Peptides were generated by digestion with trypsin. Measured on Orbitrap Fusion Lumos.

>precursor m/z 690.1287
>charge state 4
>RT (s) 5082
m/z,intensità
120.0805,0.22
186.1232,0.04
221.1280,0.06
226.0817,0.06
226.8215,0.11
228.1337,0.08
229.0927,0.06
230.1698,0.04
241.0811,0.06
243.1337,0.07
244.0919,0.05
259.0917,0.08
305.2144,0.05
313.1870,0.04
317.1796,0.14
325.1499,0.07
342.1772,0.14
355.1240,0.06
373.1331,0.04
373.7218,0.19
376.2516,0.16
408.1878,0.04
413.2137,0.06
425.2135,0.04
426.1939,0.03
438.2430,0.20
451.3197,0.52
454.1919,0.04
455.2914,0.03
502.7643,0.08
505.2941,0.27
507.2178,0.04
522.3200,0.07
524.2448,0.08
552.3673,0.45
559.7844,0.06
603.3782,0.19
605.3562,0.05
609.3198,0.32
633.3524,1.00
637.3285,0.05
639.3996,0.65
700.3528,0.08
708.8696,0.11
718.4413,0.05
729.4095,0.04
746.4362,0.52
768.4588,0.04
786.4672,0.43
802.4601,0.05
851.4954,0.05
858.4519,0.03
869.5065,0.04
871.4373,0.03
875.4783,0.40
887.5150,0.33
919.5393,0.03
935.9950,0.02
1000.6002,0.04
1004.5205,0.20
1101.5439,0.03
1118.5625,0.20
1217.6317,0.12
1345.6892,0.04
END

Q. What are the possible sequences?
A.
1) [TMTpro]-AEQLEENVQALNNLTFSTK[TMTpro], 99%

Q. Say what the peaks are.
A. imm(F) 120.0805, internal EN-H2O 226.0817, internal VQ 228.1337, internal NN 229.0927, internal EE-H2O 241.0811, internal LE 243.1337, internal EN 244.0919, internal EE 259.0917, tag ion 305.2144, internal QAL 313.1870, internal NVQ 342.1772, internal EEN-H2O 355.1240, internal EEN 373.1331, b1+ 376.2516, internal NVQA 413.2137, y1+ 451.3197, b2+ 505.2941, y2+ 552.3673, a3+ 605.3562, b3+ 633.3524, y3+ 639.3996, a4+ 718.4413, b4-NH3+ 729.4095, b4+ 746.4362, y4-H2O+ 768.4588, y4+ 786.4672, b5-NH3+ 858.4519, y5-H2O+ 869.5065, b5+ 875.4783, y5+ 887.5150, y6+ 1000.6002, b6+ 1004.5205, b7-NH3+ 1101.5439, b7+ 1118.5625, b8+ 1217.6317, b9+ 1345.6892

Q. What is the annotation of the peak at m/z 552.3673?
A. Ion y2+ is the peak at m/z 552.3673: the last 2 residues (TK), charge 1+.

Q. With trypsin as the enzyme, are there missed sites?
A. Count: 0.

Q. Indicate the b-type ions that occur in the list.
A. b1, b2, b3, b4, b5, b6, b7, b8 and b9.